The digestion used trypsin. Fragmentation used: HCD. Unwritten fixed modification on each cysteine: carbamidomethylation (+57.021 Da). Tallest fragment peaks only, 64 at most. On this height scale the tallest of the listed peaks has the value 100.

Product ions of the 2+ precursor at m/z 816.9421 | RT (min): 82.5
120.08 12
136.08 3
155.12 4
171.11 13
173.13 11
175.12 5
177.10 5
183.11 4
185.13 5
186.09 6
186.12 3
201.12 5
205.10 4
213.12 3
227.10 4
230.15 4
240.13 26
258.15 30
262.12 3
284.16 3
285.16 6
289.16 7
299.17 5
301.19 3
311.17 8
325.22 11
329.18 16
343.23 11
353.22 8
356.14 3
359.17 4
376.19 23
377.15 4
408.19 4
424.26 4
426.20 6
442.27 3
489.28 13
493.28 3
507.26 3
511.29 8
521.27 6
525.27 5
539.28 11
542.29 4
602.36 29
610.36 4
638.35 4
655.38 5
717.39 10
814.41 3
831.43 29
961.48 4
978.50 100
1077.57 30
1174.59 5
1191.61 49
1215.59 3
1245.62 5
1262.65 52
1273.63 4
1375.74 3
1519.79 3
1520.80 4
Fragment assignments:
y1 175.12
y3 289.16
y4 376.19
y5 489.28
y6 602.36
y7 717.39
y8 831.43
y9 978.50
y10 1077.57
y10++ 539.28
y11 1191.61
y12 1262.65
y13 1375.74
y15 1519.79
b2 171.11
b3 258.15
b5 442.27
b7 655.38
y4-NH3 359.17
y8-NH3 814.41
y9-NH3 961.48
y11-NH3 1174.59
y12-NH3 1245.62
b3-H2O 240.13
b4-H2O 353.22
b5-H2O 424.26
b7-NH3 638.35
a3 230.15
internal SI-CO 173.13
internal SI-H2O 183.11
internal IA 185.13
internal AN 186.09
internal SI 201.12
internal FN 262.12
internal ANV 285.16
internal IAN 299.17
internal GSIA 329.18
internal FND 377.15
Imm-F 120.08
y15 M+1 1520.80
Rank 1: IGSIANVFNDLLSGGR
Chance of being right: 99%
Theoretical neutral mass: 1631.8631 Da
Explained intensity: 83%
Backbone bonds with an ion: 14 of 15
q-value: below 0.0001
Measured neutral mass: 1631.870 Da